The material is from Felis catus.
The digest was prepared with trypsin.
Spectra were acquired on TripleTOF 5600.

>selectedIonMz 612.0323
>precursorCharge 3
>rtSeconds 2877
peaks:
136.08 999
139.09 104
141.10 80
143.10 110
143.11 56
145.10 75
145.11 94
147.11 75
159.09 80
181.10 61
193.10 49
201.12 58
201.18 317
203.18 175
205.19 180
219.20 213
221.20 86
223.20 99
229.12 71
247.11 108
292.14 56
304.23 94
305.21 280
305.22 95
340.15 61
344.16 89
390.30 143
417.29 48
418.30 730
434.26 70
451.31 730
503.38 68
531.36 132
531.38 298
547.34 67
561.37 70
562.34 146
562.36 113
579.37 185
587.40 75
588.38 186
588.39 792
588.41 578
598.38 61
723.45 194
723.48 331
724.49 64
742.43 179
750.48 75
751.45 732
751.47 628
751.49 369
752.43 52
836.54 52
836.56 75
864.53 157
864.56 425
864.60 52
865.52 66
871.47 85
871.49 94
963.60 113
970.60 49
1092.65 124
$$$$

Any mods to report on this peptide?
Yep: an iTRAQ 8-plex tag on the N-terminus and an iTRAQ 8-plex tag on K10.

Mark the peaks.
451.31 y1, 579.37 y2, 742.43 y3, 871.49 y4, 418.30 b1, 531.38 b2, 588.39 b3, 751.47 b4, 864.56 b5, 1092.65 b7, 561.37 y2-H2O, 562.36 y2-NH3, 390.30 a1, 503.38 a2, 201.12 int(VE-CO), 229.12 int(VE), 136.08 Y immonium

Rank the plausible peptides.
(itraq8)-ILGYIVEYQK(itraq8) (near certain)